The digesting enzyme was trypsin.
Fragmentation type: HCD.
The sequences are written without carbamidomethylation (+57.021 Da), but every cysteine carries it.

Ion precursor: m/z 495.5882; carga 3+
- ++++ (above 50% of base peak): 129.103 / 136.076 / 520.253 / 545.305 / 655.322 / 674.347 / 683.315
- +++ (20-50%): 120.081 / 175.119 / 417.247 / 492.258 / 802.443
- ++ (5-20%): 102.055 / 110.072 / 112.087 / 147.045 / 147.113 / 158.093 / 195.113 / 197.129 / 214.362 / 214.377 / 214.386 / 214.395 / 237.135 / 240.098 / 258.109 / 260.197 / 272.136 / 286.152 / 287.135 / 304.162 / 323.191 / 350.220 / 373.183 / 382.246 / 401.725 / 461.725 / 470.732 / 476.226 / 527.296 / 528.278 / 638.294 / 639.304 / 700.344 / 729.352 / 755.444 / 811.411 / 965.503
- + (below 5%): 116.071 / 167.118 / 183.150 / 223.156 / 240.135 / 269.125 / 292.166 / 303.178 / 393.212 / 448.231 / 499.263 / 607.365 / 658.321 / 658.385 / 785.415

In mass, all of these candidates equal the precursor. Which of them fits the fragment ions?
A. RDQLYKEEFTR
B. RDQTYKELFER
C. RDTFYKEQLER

C - RDTFYKEQLER.

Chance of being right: 99%
Peak labels:
175.12  y1
304.16  y2
417.25  y3
545.31  y4
674.35  y5
802.44  y6
401.73  y6++
965.50  y7
272.14  b2
373.18  b3
520.25  b4
683.32  b5
811.41  b6
470.73  b7++
158.09  y1-NH3
286.15  y2-H2O
287.14  y2-NH3
527.30  y4-H2O
528.28  y4-NH3
785.42  y6-NH3
393.21  y6-NH3++
461.73  b7-H2O++
492.26  a4
655.32  a5
240.10  EQ-H2O internal
258.11  EQ internal
292.17  YK internal
102.06  immonium E
112.09  immonium R-NH3
120.08  immonium F
136.08  immonium Y